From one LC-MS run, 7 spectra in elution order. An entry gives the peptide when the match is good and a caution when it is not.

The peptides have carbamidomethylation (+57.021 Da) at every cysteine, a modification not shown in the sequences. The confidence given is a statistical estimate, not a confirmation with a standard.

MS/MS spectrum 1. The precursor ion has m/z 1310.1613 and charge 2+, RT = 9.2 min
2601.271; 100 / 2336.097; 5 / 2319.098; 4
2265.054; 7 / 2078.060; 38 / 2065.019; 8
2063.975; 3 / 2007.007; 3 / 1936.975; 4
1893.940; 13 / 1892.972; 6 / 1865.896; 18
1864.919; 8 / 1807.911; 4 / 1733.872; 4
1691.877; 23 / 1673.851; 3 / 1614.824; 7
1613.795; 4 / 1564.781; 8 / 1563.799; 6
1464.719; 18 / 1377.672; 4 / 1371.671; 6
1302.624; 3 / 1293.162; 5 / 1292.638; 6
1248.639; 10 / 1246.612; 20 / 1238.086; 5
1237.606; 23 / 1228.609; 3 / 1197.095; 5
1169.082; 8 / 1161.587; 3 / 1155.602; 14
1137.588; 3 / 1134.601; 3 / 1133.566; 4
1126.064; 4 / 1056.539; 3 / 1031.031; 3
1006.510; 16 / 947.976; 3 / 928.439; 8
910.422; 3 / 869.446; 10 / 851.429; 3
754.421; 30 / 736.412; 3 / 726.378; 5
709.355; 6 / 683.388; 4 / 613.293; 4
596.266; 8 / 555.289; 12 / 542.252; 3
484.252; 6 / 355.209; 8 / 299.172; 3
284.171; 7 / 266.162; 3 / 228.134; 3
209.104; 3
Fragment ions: none
First choice: no peptide assigned

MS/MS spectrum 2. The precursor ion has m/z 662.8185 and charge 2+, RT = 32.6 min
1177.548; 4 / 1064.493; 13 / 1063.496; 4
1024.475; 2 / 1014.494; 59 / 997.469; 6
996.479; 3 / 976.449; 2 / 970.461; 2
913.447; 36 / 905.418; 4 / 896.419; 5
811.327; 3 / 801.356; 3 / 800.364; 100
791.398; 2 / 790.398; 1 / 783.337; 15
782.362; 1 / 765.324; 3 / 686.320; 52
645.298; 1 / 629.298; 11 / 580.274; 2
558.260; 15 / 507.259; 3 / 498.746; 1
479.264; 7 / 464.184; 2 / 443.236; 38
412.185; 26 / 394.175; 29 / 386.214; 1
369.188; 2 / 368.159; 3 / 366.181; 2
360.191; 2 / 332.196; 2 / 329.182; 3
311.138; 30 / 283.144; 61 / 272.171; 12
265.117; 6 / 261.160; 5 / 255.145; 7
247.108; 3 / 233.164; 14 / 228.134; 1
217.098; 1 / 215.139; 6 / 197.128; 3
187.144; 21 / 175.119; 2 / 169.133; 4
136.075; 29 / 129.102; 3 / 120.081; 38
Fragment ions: none
First choice: unknown

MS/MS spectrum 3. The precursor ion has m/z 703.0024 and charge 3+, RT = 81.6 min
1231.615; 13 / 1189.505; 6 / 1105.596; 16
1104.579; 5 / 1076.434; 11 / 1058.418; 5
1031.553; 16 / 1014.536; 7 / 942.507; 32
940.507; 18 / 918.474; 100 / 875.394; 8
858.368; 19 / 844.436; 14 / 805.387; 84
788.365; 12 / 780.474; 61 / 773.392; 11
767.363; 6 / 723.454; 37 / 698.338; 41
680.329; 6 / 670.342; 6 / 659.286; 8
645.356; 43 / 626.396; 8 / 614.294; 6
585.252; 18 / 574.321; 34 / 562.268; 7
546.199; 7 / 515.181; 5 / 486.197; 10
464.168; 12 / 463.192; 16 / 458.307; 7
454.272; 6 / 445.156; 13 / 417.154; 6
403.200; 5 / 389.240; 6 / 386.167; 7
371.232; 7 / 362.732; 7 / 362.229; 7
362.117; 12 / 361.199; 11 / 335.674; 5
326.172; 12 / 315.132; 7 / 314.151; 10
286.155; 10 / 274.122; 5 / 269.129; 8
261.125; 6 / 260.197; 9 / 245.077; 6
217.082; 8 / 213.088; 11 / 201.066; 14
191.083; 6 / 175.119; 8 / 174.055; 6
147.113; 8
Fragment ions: none
First choice: unknown

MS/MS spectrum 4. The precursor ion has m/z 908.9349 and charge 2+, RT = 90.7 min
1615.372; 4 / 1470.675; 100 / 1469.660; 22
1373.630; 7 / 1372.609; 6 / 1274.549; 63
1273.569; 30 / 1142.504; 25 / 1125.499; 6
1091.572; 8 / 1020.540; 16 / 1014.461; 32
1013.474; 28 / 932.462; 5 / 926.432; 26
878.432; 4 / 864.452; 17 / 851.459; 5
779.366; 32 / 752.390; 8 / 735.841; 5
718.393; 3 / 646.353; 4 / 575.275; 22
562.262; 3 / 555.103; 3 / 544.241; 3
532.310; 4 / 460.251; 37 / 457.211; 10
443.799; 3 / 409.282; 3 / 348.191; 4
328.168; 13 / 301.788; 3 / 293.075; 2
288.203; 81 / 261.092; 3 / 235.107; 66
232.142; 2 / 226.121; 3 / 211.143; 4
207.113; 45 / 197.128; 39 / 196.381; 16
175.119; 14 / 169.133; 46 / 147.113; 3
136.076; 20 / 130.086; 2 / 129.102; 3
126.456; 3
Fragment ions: none
First choice: not identified

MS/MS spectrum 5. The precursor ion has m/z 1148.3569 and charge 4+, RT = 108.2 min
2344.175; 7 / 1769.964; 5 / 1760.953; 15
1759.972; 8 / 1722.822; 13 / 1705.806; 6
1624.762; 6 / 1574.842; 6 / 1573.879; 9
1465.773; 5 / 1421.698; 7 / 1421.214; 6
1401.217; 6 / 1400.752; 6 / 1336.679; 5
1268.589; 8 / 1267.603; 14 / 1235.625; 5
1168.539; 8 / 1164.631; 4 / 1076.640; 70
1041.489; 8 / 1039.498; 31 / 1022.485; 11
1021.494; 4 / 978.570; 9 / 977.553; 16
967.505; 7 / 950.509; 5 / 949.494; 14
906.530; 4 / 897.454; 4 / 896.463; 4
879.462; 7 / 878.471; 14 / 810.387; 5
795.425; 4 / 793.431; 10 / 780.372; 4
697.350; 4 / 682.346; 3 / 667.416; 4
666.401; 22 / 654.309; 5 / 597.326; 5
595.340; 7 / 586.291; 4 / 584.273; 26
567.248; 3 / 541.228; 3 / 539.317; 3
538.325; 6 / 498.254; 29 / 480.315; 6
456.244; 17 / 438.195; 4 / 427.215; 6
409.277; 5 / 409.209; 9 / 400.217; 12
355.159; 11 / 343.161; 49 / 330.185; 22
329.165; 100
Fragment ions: none
First choice: unidentified

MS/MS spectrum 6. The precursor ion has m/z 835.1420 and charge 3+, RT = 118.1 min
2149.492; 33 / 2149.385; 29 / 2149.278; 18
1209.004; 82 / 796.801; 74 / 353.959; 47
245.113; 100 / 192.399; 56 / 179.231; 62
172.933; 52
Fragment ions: none
First choice: unidentified

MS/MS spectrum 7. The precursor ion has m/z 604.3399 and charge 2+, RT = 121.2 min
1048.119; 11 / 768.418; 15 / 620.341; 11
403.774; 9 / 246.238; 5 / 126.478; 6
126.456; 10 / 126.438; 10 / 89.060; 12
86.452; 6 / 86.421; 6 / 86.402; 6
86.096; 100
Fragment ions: none
First choice: no reliable match

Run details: The analysed material came from Sordaria macrospora. Protease for the digest: trypsin.